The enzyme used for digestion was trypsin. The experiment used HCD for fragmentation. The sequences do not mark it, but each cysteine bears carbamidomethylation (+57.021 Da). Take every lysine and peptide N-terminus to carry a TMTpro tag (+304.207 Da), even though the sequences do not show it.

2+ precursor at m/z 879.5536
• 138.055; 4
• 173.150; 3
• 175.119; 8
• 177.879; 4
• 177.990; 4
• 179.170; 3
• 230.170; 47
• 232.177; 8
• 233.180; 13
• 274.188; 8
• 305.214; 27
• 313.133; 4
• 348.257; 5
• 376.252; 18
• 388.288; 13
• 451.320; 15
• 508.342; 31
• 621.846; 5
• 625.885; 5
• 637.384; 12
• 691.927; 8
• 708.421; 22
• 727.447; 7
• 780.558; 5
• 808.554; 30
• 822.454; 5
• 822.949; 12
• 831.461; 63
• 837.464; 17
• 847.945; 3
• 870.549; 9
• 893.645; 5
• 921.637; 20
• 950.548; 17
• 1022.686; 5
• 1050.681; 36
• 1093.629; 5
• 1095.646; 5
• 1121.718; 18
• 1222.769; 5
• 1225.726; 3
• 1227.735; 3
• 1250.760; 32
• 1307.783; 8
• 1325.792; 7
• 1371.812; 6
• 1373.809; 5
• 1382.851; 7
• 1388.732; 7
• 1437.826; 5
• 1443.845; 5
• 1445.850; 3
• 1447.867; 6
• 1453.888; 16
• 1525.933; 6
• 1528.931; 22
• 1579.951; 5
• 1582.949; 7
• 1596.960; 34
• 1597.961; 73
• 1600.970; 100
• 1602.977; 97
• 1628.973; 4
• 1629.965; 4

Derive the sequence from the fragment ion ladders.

A precursor at m/z 879.5536 with charge 2+ means a neutral mass of 1757.093 Da.

y ions in order from the C-terminus, measured from water plus a proton (19.018):
y1 451.320: +432.302 = K(+304.21)
y2 508.342: +57.022 = G
y3 637.384: +129.042 = E
y4 708.421: +71.037 = A
y5 837.464: +129.043 = E
y6 950.548: +113.084 = L/I
y7 1382.851: +432.303 = K(+304.21)
MH+ - last y ion: 375.25 = A with the terminal +304.21

b series, read from the N-terminus, starting from a proton (1.007):
b1 376.252: +375.245 = A with the terminal +304.21
b2 808.554: +432.302 = K(+304.21)
b3 921.637: +113.083 = L/I
b4 1050.681: +129.044 = E
b5 1121.718: +71.037 = A
b6 1250.760: +129.042 = E
b7 1307.783: +57.023 = G
From the last b ion to the whole peptide (MH+ - H2O): 432.31 = K(+304.21)

The peptide assignment is AKLEAEGK, for which the calculated mass is 1757.087 Da. Note that the steps do not separate L from I.

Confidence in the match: high
Assigned peaks:
451.32 y1
508.34 y2
637.38 y3
708.42 y4
837.46 y5
950.55 y6
1382.85 y7
691.93 y7(2+)
376.25 b1
808.55 b2
921.64 b3
1050.68 b4
1121.72 b5
1250.76 b6
625.89 b6(2+)
1307.78 b7
348.26 a1
780.56 a2
893.65 a3
1022.69 a4
1222.77 a6
870.55 prec-18(2+)
305.21 intact tag